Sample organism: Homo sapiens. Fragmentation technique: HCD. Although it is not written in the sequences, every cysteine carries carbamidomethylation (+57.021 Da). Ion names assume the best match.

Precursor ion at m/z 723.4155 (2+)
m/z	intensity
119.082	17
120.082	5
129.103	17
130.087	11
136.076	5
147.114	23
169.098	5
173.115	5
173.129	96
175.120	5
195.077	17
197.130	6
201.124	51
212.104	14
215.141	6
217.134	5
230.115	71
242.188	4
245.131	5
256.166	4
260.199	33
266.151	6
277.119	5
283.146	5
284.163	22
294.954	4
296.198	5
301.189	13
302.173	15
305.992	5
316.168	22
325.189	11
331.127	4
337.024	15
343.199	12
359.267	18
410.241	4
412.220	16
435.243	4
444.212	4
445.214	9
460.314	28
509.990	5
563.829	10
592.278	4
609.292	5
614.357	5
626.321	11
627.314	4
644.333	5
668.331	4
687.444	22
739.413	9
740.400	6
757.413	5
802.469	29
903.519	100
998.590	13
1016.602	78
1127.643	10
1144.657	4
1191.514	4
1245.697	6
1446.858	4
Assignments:
mz,ion
147.114,y1
260.199,y2
359.267,y3
460.314,y4
687.444,y6
802.469,y7
903.519,y8
1016.602,y9
1144.657,y10
1245.697,y11
201.124,b2
302.173,b3
129.103,y1-H2O
130.087,y1-NH3
242.188,y2-H2O
998.590,y9-H2O
1127.643,y10-NH3
563.829,y10-H2O^2
614.357,y11-H2O^2
284.163,b3-H2O
412.220,b4-H2O
173.129,a2
197.130,internal LT-H2O
212.104,internal TQ-H2O
215.141,internal LT
230.115,internal TQ
325.189,internal LTQ-H2O
331.127,internal TDN
343.199,internal LTQ
444.212,internal LTDN
Leading candidate: SLTQLTDNLTVLK, probability 99%
Modifications: none
Chemical formula: C63H112N16O22
Precursor mass error: +1.9 ppm
Share of listed intensity explained: 76%
Protein's organism: Homo sapiens
Neutral mass: 1444.816 Da